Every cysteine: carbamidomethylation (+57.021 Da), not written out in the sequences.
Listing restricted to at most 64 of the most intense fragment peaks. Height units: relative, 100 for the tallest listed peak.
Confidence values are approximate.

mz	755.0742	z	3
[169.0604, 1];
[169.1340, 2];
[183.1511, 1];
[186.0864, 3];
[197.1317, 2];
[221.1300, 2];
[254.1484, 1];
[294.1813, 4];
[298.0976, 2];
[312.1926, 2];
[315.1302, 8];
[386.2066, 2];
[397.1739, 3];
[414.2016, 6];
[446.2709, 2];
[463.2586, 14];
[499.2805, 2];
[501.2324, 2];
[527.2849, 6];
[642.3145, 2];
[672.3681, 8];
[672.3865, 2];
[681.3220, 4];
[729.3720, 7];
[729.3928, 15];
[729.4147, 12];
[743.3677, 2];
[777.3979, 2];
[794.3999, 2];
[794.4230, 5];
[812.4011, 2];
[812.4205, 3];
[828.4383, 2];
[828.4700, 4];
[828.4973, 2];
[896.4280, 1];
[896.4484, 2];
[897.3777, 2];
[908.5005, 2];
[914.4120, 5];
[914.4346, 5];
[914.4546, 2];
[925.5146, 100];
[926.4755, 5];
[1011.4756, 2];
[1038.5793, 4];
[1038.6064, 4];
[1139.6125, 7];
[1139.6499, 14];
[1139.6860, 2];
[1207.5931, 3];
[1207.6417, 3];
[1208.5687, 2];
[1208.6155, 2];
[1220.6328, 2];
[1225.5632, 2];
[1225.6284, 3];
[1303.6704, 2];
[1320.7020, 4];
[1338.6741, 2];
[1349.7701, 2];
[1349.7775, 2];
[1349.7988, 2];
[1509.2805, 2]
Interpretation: GQEVIDTGNPITIPVGPETLGR
Assignment confidence: 99%
Modifications: none | Precursor error: +6.7 ppm | Bond coverage: 15 of 21 | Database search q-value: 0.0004 | Neutral mass: 2262.201 Da | Order not fixed by the main ion series: G1-Q2, G8-N9, P17-E18, T19-R22
Ions assigned:
925.5146 → y9
729.3928 → y7
463.2586 → y9(2+)
1139.6499 → y11
315.1302 → b3
672.3681 → y6
414.2016 → b4
527.2849 → b5
914.4120 → b9
828.4700 → y8
1038.6064 → y10
294.1813 → int(PIT-H2O)
1320.7020 → b13-H2O
1225.6284 → b12
1207.5931 → b12-H2O
186.0864 → b2
397.1739 → b4-NH3
1338.6741 → b13
908.5005 → y9-NH3
386.2066 → a4
446.2709 → y4
642.3145 → b6
1208.5687 → b12-NH3
897.3777 → b9-NH3
743.3677 → b7
298.0976 → b3-NH3
312.1926 → int(PIT)
1011.4756 → b10
1349.7775 → y13
169.0604 → b2-NH3
896.4280 → b9-H2O

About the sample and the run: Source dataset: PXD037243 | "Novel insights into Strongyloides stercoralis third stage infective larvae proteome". Species sampled: Strongyloides stercoralis. Sample conditions: material: infective third-stage larvae (iL3); time: 3 days agar plate culture; extract: RapiGest SF in TEAB lysate, tryptic digest. Protease for the digest: trypsin. Recorded on TripleTOF 5600.